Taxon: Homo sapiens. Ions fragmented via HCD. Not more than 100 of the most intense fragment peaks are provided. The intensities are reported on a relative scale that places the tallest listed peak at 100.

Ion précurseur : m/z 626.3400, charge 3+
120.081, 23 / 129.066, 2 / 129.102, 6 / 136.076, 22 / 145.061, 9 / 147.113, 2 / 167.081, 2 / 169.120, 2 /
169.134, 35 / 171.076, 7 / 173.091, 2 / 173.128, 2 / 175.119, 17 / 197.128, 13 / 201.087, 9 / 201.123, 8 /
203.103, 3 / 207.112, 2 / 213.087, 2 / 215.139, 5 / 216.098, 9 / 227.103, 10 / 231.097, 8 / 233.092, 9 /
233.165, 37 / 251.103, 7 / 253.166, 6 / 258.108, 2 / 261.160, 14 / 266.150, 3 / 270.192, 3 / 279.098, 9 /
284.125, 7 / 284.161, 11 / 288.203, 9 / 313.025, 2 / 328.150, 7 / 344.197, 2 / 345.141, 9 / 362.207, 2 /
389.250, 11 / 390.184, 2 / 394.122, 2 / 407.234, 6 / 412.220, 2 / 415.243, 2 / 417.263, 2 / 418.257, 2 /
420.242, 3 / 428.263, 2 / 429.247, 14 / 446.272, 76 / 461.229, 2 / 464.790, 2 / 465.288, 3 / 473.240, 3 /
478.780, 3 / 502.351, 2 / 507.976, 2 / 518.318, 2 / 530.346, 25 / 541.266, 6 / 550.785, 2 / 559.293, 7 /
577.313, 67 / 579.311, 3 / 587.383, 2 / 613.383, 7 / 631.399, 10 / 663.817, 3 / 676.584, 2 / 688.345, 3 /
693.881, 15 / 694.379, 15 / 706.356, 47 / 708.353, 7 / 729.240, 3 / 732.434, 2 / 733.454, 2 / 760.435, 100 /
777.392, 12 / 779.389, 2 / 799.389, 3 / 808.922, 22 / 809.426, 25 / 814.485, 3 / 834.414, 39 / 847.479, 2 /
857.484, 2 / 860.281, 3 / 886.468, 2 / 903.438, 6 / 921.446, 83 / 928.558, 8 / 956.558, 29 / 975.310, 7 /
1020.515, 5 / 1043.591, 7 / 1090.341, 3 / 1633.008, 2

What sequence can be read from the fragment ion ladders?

The precursor ion (m/z 626.3400, charge 3+) has a neutral mass of 1875.998 Da.

Starting from water plus a proton (19.018), the y series reads from the C-terminus:
y1 175.119: +156.101 = R
y2 288.203: +113.084 = L/I
y3 389.250: +101.047 = T
y4 446.272: +57.022 = G
y5 577.313: +131.041 = M
y6 706.356: +129.043 = E
y7 777.392: +71.036 = A
y8 834.414: +57.022 = G
y9 921.446: +87.032 = S
y10 1020.515: +99.069 = V
Last y ion to whole peptide (MH+): 856.49 = a gap of unknown composition

From a start of one proton (1.007), the b ions read from the N-terminal end:
b2 270.192: +269.185 = a gap, perhaps L/I + R
b3 417.263: +147.071 = F
b4 530.346: +113.083 = L/I
b5 631.399: +101.053 = T
b6 760.435: +129.036 = E
b7 857.484: +97.049 = P
b8 956.558: +99.074 = V
b9 1043.591: +87.033 = S

The steps fix <269.185>FLTEPVSGAEMGTLR, where a mass stands for residues that they leave open. Any L could be I.

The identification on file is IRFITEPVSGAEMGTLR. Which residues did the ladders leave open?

IR weighs 269.185, for the gap of 269.185.
Its calculated mass is 1875.988 Da, and the precursor gives 1875.998.

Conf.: 0.90
Fragment assignments: imm(F) 120.08 | internal GA 129.07 | internal SG 145.06 | internal PV-CO 169.13 | internal AE-CO 173.09 | y1 175.12 | internal PV 197.13 | internal AE 201.09 | internal TE-CO 203.10 | internal TE-H2O 213.09 | internal IT 215.14 | internal SGA 216.10 | internal EP 227.10 | internal TE 231.10 | internal FI-CO 233.17 | b2-NH3 253.17 | internal GAE 258.11 | internal FI 261.16 | internal PVS-H2O 266.15 | b2 270.19 | internal PVS 284.16 | y2 288.20 | internal TEP 328.15 | internal FIT-H2O 344.20 | internal SGAE 345.14 | internal FIT 362.21 | y3 389.25 | internal PVSGA 412.22 | b3 417.26 | b7-H2O 2+ 420.24 | y4-H2O 428.26 | b7 2+ 429.25 | y4 446.27 | y9 2+ 461.23 | b8 2+ 478.78 | a4 502.35 | b4 530.35 | y11 2+ 559.29 | y5 577.31 | b5-H2O 613.38 | b5 631.40 | y6-H2O 688.35 | y6 706.36 | b6 760.44 | y7 777.39 | y8 834.41 | b7 857.48 | y9-H2O 903.44 | y9 921.45 | a8 928.56 | b8 956.56 | y10 1020.52 | b9 1043.59